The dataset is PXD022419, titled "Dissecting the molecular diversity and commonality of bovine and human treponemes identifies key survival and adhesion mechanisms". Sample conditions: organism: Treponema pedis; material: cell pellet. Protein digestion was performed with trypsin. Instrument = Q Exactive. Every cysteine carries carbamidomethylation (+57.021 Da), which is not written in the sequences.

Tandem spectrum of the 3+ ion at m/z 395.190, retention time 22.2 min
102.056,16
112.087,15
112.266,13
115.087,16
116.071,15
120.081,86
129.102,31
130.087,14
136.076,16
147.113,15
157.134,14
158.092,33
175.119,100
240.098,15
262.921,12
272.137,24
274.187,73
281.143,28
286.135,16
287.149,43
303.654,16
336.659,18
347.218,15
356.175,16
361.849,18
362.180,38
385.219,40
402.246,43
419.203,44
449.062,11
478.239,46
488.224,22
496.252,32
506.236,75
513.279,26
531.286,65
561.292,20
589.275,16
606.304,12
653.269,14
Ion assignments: 175.119: y1, 120.081: immonium F, 506.236: b4, 274.187: y2, 531.286: y4, 478.239: a4, 419.203: b3, 402.246: y3, 287.149: b2-NH3, 385.219: y3-NH3, 158.092: y1-NH3, 513.279: y4-H2O, 272.137: int. RD, 488.224: b4-H2O, 102.056: immonium E, 589.275: b5-CH4SO, 112.087: immonium R-NH3, 653.269: b5
Best candidate: FRDSM[Oxidation]EQVR
Match confidence: firm, 99%
Alternative assignments: none
Calculated mass: 1182.5452 Da; Share of listed intensity explained: 66%; Bonds covered: 6 of 8; Observed mass: 1182.548 Da; Stretches of unproven order: F1-D3